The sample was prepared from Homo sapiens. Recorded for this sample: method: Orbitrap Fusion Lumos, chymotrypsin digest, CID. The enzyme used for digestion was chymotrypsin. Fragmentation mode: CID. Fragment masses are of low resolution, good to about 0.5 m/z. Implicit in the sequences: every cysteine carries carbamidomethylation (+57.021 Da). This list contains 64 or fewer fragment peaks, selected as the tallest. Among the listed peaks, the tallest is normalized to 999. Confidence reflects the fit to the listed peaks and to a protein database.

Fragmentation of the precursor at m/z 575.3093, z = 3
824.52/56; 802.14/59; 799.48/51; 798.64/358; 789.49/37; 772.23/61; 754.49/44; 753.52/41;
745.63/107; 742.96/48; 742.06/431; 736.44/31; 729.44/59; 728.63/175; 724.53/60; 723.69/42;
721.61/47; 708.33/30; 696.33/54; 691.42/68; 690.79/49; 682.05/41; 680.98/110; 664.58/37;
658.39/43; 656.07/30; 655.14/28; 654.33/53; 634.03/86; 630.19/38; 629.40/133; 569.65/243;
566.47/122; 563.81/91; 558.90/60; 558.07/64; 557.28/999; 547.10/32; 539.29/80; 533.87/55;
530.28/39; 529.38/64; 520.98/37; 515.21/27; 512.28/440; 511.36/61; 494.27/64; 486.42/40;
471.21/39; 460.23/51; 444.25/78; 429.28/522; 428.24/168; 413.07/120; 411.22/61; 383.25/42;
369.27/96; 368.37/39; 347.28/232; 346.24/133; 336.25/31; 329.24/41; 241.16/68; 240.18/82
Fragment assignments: y5 at 654.33, y7 at 824.52, y7(2+) at 413.07, y11(2+) at 634.03, y13(2+) at 742.06, y14(2+) at 798.64, b5 at 529.38, b6 at 658.39, b13(2+) at 728.63, b5-17 at 512.28, precursor-18(3+) at 569.65, y5+i at 655.14
Likeliest peptide: KITDAELEAVKEKSY
ID confidence: secure, 99%
Modifications: none
Calculated monoisotopic mass: 1722.9040 Da
Mass error: +1.2 ppm
Matched intensity: 31%
Bonds covered: 8 of 14
Source protein: Solute carrier family 12 member 1 (SLC12A1, Q13621)
Protein's organism: Homo sapiens
Observed mass: 1722.906 Da
Residues the ladder does not order: T3-D4, L7-E8, A9-V10, K11-K13, S14-Y15